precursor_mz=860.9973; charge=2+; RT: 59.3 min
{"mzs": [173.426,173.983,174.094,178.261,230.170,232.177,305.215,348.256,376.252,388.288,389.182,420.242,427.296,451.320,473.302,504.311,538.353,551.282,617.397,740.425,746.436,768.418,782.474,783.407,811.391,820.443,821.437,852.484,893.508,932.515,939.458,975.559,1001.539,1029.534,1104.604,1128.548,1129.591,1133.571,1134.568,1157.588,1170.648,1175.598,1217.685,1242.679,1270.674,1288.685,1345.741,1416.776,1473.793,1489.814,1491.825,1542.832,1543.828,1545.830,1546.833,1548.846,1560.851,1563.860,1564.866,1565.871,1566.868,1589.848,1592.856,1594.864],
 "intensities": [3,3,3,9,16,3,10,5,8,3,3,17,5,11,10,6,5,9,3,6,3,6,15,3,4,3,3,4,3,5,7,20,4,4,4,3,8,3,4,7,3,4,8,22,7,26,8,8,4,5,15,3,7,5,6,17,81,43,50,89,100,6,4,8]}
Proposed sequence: unidentified

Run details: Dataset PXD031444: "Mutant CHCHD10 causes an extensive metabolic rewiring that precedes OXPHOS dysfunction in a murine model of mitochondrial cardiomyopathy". The biological source of the sample is Mus musculus. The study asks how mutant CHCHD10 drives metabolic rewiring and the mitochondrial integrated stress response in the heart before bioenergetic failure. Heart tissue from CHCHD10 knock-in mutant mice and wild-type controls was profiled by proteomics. Sample details: material: heart. The peptides result from digestion with trypsin. Acquisition: HCD on Orbitrap Fusion Lumos.